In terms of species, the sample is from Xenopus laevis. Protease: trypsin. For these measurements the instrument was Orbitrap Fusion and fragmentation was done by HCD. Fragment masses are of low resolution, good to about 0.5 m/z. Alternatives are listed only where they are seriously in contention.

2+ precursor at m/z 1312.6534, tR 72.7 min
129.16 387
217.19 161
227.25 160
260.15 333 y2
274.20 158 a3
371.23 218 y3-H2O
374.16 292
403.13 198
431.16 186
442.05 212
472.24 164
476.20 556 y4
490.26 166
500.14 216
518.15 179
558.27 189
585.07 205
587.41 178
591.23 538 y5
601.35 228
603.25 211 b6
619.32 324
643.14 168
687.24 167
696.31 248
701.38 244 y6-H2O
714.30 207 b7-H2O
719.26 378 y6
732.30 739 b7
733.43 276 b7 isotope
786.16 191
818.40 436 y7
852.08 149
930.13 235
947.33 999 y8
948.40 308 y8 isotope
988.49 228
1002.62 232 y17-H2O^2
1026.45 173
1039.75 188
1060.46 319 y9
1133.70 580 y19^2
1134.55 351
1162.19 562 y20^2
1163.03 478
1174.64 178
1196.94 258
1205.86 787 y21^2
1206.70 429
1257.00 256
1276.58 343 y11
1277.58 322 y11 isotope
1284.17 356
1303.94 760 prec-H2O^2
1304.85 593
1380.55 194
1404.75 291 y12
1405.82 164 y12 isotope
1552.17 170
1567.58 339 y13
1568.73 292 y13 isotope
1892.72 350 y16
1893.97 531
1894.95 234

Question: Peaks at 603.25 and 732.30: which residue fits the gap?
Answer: That is a gap of 129.05, so it matches glutamate (E) (residue mass 129.04).

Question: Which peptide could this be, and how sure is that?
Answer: ITSGPFEPDLYKSELEVQDSELK
Chance of being right: 99%

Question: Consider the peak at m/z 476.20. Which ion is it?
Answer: Peak at m/z 476.20, assigned y4: the last 4 residues (SELK), charge 1+.

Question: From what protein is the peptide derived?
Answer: Proliferation-associated protein 2G4 (Pa2g4, Q7ZXR5), residues 338 to 360; number of other genes with the same peptide: 2.

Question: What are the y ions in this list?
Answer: y2, y4, y5, y6, y7, y8, y9, y11, y12, y13, y16, y19, y20 and y21.